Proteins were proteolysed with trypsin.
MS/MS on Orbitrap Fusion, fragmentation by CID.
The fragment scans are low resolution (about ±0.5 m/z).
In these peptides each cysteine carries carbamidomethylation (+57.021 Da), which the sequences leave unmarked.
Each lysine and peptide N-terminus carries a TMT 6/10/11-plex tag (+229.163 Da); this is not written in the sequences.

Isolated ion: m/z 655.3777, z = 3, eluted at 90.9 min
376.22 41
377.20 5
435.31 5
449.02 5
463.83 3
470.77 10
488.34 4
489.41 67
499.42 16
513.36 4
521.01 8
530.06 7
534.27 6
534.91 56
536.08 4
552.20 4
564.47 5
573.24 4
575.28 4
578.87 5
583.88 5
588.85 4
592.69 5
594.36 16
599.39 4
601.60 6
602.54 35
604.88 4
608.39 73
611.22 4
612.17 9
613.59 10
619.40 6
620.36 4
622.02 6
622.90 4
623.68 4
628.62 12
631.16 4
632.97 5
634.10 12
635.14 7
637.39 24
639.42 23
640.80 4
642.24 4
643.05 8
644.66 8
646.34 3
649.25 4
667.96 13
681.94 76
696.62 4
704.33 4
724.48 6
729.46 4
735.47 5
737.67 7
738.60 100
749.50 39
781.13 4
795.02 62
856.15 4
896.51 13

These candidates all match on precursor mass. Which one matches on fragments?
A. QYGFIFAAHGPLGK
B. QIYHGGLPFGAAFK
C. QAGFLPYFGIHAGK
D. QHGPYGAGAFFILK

It's D: QHGPYGAGAFFILK.

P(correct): 0.99
Fragment assignments:
- 376.22: y1
- 377.20: y1 M+1
- 470.77: b7^2
- 489.41: y2
- 499.42: b8^2
- 534.91: b9^2
- 602.54: y3
- 608.39: b10^2
- 681.94: b11^2
- 738.60: b12^2
- 749.50: y4
- 795.02: b13^2
- 896.51: y5